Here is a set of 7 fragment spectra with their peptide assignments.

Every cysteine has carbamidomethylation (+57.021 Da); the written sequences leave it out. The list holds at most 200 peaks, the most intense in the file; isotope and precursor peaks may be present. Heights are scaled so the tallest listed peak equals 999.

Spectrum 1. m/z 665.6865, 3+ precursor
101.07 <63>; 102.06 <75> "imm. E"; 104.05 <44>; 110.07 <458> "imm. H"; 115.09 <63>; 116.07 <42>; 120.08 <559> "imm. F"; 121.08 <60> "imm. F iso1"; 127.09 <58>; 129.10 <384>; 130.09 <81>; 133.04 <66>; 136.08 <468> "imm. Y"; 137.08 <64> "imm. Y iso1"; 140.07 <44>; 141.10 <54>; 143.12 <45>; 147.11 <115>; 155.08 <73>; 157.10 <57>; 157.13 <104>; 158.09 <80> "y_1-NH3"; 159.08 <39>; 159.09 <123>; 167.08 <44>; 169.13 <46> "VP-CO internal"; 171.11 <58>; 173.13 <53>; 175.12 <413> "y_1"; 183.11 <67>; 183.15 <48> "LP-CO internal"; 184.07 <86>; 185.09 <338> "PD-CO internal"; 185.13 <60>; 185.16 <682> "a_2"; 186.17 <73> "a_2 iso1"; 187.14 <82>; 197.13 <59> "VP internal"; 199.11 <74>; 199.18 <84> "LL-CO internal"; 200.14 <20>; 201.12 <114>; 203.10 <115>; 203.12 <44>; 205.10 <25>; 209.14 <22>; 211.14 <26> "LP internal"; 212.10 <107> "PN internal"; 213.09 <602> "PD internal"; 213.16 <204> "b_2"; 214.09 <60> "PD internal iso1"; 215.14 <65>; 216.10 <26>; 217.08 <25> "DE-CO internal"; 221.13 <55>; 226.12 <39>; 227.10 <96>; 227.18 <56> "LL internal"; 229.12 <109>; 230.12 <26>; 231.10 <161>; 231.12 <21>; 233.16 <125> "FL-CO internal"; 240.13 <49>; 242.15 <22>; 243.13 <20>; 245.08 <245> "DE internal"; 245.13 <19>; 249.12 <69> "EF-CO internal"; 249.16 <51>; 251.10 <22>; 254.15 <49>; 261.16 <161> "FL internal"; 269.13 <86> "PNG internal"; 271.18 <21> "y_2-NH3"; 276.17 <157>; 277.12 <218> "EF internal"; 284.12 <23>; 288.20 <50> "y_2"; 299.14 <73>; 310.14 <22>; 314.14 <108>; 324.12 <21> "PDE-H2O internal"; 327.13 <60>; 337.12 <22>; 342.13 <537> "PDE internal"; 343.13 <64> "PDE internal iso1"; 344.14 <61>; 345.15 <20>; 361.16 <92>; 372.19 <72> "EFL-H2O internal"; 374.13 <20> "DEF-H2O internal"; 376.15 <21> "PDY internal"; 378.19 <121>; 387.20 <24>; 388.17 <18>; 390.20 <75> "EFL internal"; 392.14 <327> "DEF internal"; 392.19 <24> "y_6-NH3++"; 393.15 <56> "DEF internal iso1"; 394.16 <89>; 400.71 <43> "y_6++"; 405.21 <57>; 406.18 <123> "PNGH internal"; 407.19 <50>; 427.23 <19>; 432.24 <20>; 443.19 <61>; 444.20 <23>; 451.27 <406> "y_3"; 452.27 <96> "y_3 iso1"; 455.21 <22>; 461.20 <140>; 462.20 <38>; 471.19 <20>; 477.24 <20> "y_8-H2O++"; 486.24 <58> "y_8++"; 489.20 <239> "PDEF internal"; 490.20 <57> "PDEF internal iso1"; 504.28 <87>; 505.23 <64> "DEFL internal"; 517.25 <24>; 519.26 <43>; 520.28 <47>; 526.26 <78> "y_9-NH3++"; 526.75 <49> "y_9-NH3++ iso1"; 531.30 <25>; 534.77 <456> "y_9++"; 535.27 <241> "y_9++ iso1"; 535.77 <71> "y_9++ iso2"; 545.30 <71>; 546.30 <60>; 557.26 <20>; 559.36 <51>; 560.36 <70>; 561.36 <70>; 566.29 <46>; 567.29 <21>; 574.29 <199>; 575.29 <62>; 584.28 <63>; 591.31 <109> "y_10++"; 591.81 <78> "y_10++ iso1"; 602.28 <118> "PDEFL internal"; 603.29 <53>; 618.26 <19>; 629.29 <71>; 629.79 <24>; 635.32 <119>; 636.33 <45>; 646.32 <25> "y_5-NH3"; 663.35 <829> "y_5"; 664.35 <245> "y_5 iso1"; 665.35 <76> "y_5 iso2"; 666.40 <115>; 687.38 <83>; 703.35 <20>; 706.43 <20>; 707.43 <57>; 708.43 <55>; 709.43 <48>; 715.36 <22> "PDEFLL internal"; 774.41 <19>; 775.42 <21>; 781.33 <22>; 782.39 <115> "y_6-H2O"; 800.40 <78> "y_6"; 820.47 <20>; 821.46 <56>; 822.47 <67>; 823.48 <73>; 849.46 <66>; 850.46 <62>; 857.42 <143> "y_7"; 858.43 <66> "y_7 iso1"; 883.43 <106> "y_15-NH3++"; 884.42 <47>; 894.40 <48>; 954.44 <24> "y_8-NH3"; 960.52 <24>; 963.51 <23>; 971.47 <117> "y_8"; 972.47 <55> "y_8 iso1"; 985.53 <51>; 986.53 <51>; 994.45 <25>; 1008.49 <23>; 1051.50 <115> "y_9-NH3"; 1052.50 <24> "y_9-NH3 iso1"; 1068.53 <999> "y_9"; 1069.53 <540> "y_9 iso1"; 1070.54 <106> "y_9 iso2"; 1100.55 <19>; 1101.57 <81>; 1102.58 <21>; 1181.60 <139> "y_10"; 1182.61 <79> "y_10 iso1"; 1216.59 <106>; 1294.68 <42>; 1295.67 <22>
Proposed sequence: IVPDEFLLPNGHPDYLR
Est. probability: 0.99
Not ruled out: none in contention

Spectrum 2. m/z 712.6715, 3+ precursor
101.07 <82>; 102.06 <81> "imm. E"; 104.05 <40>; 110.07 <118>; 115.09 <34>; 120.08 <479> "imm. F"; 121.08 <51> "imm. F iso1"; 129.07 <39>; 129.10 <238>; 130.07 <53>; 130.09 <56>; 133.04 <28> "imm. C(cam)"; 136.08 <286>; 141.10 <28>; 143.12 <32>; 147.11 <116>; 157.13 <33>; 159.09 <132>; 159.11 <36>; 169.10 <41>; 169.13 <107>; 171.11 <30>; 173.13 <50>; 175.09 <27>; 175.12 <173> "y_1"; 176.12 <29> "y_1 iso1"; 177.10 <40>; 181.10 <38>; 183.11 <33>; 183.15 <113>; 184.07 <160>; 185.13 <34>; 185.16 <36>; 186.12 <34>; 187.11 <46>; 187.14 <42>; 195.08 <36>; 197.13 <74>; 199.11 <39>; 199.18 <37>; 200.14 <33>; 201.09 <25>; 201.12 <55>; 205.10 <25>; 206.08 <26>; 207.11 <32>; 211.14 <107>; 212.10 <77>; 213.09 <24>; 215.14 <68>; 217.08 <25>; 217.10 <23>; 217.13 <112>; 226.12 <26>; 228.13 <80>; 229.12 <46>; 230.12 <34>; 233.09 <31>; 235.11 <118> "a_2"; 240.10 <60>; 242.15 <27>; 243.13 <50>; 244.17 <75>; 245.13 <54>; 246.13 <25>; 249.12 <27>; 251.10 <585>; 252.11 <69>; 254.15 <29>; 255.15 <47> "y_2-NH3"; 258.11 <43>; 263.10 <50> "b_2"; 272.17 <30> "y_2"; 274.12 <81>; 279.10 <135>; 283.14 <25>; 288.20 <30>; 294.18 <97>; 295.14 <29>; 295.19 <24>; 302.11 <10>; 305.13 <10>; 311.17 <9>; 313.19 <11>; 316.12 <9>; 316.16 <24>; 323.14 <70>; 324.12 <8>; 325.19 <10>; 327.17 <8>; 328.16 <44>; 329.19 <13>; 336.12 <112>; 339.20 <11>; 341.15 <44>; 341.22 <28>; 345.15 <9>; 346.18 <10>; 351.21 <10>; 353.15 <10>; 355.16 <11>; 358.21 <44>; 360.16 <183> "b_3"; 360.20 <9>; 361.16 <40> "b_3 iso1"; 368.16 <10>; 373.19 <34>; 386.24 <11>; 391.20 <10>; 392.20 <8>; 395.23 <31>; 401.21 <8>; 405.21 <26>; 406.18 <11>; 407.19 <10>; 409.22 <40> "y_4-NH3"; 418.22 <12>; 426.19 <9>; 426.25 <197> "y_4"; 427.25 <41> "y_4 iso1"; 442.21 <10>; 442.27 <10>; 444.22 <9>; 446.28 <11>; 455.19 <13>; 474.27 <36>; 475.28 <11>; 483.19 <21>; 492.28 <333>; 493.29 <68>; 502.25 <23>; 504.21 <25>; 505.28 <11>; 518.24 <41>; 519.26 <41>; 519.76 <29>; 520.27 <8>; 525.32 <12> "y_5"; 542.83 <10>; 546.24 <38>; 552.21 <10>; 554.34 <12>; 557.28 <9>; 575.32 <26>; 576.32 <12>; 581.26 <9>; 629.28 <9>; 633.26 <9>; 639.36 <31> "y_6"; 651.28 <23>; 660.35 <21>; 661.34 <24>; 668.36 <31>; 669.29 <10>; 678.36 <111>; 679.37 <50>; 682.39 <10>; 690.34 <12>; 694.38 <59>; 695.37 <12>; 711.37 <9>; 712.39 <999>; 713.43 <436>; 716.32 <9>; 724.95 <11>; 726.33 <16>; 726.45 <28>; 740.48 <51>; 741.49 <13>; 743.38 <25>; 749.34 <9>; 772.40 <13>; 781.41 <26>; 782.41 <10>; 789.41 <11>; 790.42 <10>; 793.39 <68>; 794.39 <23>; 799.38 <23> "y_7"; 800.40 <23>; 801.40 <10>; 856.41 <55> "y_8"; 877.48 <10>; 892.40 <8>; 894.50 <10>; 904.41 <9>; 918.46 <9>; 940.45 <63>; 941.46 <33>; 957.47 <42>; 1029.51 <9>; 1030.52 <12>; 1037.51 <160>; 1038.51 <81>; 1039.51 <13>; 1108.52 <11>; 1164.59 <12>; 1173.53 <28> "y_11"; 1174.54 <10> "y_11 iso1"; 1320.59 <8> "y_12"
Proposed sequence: DFPVPIFFSETGCNVPGPR
Est. probability: 0.90
Not ruled out: none in contention
Likely also present: DYGFSVEQTAPFDWPTFK [z=3] - y_1 147.11; b_2 279.10; y_2 294.18; b_3 336.12; y_3 395.23; y_4 492.28; b_6 669.29; y_5 678.36; y_6 793.39; y_7 940.45; y_8 1037.51

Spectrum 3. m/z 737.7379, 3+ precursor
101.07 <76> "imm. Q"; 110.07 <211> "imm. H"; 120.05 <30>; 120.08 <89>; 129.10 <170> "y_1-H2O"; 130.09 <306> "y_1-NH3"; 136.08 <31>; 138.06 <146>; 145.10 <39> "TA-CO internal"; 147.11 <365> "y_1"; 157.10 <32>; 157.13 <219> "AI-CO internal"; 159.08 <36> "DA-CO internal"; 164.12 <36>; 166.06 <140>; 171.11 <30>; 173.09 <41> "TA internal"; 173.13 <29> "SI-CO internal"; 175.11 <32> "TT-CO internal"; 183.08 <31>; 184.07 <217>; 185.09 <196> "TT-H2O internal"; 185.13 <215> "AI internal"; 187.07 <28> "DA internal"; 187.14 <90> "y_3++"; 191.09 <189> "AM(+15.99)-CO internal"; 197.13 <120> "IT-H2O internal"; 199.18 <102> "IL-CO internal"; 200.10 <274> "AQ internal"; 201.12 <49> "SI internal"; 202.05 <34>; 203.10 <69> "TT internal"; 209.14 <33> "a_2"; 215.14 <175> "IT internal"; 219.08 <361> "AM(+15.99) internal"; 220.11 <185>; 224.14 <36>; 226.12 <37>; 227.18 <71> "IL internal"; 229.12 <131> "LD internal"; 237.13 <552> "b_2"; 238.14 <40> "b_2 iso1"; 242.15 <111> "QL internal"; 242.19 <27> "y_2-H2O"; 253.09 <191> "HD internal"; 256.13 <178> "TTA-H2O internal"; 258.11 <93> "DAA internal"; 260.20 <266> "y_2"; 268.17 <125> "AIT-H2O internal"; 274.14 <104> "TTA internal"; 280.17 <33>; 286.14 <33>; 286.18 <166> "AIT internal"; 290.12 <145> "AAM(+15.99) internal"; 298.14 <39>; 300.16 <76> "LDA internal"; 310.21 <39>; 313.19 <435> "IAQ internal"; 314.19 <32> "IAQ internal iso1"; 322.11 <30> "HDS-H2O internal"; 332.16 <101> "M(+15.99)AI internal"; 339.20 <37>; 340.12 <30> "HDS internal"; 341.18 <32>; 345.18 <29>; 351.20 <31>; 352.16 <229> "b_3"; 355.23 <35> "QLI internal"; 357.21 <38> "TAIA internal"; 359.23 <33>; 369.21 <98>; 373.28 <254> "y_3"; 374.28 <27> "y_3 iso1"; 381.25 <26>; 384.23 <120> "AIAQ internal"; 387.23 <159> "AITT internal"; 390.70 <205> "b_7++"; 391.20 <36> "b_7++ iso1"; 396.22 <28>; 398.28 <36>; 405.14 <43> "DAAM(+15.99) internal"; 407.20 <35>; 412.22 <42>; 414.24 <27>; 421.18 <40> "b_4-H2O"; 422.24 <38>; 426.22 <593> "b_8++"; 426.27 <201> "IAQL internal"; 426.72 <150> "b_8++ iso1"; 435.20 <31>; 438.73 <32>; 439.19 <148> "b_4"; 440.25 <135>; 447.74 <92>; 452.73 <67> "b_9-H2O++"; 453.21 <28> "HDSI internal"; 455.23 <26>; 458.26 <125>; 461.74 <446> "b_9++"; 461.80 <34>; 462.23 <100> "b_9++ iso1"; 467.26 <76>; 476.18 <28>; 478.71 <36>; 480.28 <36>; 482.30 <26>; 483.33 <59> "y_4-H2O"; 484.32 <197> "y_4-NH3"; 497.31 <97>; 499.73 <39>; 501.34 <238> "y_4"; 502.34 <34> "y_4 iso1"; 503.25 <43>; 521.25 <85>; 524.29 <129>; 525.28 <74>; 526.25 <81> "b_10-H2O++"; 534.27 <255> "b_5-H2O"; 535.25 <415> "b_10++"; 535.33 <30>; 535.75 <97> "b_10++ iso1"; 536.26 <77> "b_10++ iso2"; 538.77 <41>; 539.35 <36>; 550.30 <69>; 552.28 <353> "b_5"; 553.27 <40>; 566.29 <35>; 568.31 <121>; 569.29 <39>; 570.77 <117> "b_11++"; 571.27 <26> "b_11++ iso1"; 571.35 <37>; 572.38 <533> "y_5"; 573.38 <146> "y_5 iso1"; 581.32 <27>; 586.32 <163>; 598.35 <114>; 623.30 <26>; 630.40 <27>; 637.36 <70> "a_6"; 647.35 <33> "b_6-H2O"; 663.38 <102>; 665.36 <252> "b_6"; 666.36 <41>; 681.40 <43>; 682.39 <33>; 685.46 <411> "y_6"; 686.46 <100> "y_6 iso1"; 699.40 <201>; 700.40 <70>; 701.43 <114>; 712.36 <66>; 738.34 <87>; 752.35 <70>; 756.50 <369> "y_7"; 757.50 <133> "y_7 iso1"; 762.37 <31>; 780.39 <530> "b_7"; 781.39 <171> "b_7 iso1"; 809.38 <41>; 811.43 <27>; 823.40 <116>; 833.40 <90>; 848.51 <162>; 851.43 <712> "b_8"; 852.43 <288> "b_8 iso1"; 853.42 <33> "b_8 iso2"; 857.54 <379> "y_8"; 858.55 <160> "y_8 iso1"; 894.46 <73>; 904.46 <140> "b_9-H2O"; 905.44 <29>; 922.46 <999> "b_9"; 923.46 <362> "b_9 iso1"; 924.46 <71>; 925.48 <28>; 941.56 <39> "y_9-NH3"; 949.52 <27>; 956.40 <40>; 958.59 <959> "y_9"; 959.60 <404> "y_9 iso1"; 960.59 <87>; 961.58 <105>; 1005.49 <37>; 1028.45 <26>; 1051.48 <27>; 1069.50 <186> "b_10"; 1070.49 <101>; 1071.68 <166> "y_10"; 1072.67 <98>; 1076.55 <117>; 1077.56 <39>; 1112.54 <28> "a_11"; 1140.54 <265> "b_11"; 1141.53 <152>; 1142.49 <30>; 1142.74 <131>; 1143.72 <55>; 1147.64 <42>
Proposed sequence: VHDSILDAAM(+15.99)AITTAIAQLIK
Est. probability: 0.99
Not ruled out: none in contention

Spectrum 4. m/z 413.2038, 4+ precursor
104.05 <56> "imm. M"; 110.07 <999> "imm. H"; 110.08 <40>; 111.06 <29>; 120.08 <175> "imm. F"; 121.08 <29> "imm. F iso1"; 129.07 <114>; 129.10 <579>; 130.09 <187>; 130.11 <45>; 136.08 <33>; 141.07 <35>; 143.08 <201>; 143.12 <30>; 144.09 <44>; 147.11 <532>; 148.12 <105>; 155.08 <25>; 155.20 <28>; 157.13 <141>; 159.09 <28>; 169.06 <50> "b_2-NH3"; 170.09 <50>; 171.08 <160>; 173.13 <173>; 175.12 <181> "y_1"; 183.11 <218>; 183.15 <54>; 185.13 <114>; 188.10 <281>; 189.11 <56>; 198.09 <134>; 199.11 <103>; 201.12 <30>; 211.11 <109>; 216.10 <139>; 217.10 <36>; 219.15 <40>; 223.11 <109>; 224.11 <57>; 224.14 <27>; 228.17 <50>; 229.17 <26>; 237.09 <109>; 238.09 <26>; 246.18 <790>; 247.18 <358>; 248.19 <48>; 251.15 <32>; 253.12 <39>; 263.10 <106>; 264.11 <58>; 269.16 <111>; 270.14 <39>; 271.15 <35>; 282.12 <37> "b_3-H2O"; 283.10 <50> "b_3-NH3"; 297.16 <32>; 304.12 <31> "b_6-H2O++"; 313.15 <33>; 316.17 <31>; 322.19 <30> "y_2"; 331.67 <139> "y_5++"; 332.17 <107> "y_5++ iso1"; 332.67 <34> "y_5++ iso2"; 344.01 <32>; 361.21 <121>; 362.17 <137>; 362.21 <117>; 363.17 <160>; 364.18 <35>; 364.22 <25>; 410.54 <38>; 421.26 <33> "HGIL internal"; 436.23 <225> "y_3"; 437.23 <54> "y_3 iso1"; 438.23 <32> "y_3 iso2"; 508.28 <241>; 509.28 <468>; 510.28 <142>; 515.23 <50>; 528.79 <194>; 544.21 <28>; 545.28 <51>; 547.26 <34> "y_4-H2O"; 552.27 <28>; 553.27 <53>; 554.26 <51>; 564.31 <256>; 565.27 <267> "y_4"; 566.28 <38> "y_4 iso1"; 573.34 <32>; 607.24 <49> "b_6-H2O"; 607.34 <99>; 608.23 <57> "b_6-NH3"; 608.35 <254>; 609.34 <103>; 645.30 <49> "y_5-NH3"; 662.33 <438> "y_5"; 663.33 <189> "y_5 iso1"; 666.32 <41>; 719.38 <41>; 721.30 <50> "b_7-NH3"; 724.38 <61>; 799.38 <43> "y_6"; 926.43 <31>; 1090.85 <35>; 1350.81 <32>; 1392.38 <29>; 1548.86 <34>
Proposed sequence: QGNMHGILHPENFR
Est. probability: 0.90
Not ruled out: none in contention

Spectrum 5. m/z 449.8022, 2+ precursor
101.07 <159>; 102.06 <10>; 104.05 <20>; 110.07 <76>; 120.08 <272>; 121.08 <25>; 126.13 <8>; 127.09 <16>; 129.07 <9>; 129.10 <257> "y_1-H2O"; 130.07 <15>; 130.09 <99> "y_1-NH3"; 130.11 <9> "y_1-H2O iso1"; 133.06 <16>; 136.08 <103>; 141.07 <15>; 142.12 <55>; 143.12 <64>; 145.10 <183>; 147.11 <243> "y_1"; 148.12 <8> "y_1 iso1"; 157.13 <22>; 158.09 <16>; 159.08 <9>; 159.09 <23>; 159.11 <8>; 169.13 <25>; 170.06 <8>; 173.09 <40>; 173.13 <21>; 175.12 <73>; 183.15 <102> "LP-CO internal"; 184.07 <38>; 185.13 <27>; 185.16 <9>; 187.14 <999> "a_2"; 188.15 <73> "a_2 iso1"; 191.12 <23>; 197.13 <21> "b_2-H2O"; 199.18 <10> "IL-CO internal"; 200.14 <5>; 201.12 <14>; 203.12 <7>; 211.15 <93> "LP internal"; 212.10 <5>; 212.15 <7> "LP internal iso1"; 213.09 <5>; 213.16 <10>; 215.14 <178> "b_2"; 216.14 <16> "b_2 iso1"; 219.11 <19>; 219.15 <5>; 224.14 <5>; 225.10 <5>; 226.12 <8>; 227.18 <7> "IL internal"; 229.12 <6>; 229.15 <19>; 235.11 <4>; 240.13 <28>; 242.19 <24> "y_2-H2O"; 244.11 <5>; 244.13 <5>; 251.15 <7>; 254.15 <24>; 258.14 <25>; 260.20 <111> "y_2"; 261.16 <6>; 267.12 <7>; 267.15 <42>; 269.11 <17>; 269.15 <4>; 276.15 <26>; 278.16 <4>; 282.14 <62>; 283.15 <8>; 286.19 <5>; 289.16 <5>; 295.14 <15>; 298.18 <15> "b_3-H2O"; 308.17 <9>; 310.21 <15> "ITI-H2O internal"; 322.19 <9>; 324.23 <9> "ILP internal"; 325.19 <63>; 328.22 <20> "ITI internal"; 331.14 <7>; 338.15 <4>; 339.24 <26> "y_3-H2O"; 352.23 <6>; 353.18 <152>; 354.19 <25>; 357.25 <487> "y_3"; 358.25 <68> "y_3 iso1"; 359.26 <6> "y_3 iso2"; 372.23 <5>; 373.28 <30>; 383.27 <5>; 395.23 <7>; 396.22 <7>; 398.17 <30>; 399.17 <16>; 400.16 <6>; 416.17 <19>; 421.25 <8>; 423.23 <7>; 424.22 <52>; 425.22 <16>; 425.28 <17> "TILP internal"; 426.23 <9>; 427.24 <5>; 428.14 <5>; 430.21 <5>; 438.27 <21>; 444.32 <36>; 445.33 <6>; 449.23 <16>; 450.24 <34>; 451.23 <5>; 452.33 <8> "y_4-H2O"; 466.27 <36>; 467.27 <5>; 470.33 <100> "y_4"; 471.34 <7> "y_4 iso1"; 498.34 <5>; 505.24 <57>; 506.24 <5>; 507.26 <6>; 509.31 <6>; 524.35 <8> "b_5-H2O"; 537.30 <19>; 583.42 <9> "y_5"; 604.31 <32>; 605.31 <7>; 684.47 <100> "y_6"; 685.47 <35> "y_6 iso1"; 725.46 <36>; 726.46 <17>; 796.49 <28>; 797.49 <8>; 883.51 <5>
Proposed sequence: TITILPLK
Est. probability: 0.99
Not ruled out: none in contention

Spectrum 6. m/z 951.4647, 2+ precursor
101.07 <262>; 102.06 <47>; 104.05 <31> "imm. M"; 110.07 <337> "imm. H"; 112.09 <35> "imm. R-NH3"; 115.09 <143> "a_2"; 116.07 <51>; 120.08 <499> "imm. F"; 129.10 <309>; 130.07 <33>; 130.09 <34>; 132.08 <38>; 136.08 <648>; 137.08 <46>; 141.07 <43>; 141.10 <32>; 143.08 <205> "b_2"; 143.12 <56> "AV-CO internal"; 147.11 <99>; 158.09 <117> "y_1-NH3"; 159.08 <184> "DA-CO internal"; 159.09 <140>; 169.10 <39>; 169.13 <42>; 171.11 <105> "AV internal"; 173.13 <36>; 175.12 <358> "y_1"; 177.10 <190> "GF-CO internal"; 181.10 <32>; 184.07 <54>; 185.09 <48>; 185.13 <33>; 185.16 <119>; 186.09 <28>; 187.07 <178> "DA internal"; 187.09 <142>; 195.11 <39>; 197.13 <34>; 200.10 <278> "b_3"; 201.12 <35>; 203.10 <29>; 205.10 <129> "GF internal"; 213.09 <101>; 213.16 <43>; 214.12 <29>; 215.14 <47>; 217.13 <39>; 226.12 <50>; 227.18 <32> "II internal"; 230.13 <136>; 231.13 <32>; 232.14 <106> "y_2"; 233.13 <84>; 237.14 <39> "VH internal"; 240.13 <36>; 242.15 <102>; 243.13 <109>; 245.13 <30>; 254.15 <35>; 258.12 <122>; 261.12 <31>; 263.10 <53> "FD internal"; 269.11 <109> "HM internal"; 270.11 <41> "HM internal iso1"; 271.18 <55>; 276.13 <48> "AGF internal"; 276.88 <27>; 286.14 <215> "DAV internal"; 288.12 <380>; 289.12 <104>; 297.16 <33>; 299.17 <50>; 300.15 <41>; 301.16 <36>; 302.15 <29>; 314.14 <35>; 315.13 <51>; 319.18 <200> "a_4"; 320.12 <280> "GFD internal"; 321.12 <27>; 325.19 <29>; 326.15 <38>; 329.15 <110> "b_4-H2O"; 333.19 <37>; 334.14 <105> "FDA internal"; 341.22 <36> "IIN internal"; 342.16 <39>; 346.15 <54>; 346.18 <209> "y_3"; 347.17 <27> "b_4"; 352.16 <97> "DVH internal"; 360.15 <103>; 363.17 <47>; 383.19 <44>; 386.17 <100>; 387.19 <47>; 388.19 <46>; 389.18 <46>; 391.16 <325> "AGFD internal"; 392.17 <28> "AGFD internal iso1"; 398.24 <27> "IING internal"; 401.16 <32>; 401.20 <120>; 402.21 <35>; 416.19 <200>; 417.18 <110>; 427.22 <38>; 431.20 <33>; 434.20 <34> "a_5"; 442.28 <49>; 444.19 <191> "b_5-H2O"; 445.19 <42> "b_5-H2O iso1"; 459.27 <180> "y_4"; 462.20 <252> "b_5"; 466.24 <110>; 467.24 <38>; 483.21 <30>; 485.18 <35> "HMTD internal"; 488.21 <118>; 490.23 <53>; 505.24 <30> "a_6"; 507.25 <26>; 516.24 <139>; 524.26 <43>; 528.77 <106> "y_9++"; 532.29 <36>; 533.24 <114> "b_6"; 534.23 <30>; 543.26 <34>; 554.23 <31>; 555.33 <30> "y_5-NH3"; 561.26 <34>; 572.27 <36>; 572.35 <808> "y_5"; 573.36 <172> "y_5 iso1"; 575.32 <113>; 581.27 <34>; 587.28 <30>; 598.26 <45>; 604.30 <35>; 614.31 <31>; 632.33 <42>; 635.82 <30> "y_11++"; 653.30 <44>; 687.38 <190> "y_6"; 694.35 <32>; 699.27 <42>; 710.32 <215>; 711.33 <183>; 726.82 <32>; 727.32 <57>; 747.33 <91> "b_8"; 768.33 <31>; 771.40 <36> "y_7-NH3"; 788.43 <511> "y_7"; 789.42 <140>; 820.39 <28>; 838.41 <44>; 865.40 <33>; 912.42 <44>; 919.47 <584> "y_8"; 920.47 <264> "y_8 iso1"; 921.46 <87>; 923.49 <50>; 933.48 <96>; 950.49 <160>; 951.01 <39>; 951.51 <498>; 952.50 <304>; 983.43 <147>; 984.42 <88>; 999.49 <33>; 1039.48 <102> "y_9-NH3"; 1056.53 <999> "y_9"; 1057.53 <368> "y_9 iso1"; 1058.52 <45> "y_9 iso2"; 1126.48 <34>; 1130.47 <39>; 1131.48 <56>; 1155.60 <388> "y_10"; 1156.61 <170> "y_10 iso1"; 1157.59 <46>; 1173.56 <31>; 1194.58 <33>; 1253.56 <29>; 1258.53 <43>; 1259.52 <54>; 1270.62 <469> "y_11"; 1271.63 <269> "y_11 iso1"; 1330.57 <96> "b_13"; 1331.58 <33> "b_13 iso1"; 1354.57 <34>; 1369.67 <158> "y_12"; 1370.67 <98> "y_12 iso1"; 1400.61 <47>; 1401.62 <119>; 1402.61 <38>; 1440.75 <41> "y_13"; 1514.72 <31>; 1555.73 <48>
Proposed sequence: AAGFDAVDVHMTDIINGR
Est. probability: 0.99
Not ruled out: none in contention

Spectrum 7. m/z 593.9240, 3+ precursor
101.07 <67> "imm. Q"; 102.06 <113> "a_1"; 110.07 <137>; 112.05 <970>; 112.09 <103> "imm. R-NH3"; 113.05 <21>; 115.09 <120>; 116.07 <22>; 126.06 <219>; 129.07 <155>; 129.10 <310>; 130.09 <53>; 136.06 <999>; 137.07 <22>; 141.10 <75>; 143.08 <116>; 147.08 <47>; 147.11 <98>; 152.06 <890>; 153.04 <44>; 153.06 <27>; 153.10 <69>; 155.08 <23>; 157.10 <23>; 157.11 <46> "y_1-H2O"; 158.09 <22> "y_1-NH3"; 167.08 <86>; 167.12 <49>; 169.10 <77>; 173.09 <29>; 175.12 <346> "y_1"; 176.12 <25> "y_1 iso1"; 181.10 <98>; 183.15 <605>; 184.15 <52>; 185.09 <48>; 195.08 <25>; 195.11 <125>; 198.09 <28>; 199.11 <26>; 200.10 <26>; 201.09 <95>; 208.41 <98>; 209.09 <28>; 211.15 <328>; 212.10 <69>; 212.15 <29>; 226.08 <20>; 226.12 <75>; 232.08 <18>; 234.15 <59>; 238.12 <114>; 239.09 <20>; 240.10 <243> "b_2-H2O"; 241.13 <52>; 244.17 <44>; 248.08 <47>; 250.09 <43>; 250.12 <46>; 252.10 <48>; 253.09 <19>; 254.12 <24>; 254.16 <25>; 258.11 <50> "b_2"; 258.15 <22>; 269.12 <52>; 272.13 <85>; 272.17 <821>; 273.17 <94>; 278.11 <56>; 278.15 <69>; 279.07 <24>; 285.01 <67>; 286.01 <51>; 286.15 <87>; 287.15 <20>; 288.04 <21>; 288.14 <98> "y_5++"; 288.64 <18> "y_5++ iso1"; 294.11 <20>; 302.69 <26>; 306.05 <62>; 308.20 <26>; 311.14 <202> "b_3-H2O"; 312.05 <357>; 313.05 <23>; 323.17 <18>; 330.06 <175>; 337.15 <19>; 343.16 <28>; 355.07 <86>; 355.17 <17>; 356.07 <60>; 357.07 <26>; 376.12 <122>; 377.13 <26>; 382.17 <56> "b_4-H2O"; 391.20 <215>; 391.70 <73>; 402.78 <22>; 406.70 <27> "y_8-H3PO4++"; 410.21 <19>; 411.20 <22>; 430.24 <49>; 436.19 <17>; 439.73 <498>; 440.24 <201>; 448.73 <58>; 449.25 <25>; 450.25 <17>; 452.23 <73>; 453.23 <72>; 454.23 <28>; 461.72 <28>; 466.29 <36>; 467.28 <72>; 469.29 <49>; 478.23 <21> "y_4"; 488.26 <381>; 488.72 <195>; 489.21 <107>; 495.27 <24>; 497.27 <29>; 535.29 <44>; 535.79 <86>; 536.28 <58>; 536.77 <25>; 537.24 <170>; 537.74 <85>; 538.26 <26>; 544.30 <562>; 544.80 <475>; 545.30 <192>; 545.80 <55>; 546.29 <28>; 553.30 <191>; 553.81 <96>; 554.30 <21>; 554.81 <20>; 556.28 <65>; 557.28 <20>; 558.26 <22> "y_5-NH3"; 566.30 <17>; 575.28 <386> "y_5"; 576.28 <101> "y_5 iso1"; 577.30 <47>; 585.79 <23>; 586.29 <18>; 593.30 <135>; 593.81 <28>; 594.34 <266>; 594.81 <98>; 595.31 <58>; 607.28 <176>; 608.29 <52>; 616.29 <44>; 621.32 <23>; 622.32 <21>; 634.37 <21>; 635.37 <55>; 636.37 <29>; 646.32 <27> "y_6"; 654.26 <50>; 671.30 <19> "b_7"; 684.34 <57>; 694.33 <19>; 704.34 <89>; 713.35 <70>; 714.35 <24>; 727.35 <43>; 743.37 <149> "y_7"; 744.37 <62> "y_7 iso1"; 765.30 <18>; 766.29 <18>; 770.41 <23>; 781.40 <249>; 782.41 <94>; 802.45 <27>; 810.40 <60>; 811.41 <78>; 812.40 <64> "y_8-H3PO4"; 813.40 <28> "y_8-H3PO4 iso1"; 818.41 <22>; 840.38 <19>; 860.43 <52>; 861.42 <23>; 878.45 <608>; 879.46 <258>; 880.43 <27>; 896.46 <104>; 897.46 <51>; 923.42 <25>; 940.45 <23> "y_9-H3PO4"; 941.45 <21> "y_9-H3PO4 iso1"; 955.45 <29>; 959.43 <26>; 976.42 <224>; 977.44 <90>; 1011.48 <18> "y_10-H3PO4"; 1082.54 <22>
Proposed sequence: EQAAEAAAQS(+79.97)PAPSTDR
Est. probability: 0.90
Not ruled out: none in contention

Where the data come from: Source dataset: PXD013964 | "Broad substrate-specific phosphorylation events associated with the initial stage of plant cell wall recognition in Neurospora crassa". The sample under study is from Neurospora crassa. Proteins were digested with trypsin. Spectra from Q Exactive.